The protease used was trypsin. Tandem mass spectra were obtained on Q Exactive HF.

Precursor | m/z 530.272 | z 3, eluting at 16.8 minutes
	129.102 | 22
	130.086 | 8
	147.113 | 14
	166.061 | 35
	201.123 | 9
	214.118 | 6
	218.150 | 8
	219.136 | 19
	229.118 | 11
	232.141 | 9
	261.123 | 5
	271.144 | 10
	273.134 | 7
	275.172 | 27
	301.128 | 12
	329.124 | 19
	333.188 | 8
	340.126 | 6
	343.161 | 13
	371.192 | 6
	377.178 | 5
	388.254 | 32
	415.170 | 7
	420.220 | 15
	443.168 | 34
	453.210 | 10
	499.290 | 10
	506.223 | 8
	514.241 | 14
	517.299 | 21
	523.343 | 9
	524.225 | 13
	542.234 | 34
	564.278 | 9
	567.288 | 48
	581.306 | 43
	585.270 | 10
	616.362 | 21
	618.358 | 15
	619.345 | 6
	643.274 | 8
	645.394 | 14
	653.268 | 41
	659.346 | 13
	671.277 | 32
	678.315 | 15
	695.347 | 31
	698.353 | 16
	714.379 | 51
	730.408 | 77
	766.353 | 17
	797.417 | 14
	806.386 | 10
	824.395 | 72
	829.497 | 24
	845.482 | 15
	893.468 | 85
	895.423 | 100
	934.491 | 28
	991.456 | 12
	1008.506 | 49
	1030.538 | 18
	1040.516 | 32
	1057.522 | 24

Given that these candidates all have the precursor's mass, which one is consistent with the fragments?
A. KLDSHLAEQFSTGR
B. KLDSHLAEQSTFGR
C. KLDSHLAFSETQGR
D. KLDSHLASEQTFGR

Answer A: KLDSHLAEQFSTGR.

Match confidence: 99%
Interpreted peaks: y2 232.141, y3 333.188, int DSH 340.126, y4 420.220, int LDSH 453.210, b5-NH3 564.278, y5 567.288, b5 581.306, y6-NH3 678.315, y6 695.347, y7-H2O 806.386, y7 824.395, y8 895.423, y9 1008.506